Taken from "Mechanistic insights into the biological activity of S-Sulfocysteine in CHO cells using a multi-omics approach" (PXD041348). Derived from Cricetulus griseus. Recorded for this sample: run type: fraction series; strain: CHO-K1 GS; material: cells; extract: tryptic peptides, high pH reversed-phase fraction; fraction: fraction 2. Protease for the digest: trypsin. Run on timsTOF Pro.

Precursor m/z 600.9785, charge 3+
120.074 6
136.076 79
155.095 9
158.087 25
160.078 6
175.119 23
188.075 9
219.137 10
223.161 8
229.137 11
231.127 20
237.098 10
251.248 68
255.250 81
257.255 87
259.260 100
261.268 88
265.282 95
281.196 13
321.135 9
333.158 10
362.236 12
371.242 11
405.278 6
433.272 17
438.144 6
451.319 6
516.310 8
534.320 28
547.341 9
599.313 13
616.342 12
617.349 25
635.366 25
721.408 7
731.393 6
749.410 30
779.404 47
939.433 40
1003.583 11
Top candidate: [TMTpro]-GATTNIC[Carbamidomethyl]YNVLDR
Confidence: 99%
Modified residues: a TMTpro tag on the N-terminus and carbamidomethylation on C7 | Molecular formula: C70[13C]7H126N20[15N]2O25S | Calculated monoisotopic mass: 1799.9161 Da | Precursor error: -1.3 ppm | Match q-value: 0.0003 | Order not shown by the fragments: N9-D12
Identified fragments: immonium Y (136.08); y1 (175.12); b1 (362.24); a2 (405.28); b2 (433.27); C[Carbamidomethyl]YN internal (438.14); b3-18 (516.31); b3 (534.32); y5-17 (599.31); y5 (616.34); b4 (635.37); b5-18 (731.39); b5 (749.41); y6 (779.40); y7 (939.43)